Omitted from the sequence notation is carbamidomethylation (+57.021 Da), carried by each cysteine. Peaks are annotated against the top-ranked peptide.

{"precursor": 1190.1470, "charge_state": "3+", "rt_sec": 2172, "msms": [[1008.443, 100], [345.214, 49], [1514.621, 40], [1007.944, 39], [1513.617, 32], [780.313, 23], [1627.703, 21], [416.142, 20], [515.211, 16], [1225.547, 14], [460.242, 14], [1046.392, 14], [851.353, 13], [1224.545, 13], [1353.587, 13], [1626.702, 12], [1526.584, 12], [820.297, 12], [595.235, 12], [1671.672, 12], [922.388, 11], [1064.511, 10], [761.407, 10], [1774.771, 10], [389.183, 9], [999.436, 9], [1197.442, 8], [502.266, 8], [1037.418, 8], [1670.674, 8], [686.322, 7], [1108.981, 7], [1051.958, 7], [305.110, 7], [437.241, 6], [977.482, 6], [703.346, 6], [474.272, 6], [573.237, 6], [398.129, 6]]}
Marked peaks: 595.235 [y4], 780.313 [y6 +GQ], 851.353 [y7 +A], 922.388 [y8 +A], 1037.418 [y9 +D], 1197.442 [y10 +C], 1526.584 [y13 +SNQ], 416.142 [b4], 515.211 [b5 +V], 398.129 [b4-H2O], 437.241 [internal PEPI]
Candidate sequences:
1. DDGQVPEPISCSCDPQGSISNQCDAAGQCQCK - 90%
Share of listed intensity explained: 21% | Bonds covered: 9 of 31 | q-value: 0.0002 | Measured neutral mass: 3567.419 Da

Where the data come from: Sample organism: Sus scrofa domesticus. Decellularized porcine heart extracellular matrix (HEM) hydrogel, used as a scaffold for engineered human cardiac tissues, was profiled by bottom-up proteomics. The design tests reproducibility across production batches from one donor (A#1–A#3) and across different donor hearts (A, B, C). Sample conditions: material: decellularized heart extracellular matrix hydrogel. Enzyme: trypsin. MS/MS on Q Exactive HF, fragmentation by HCD.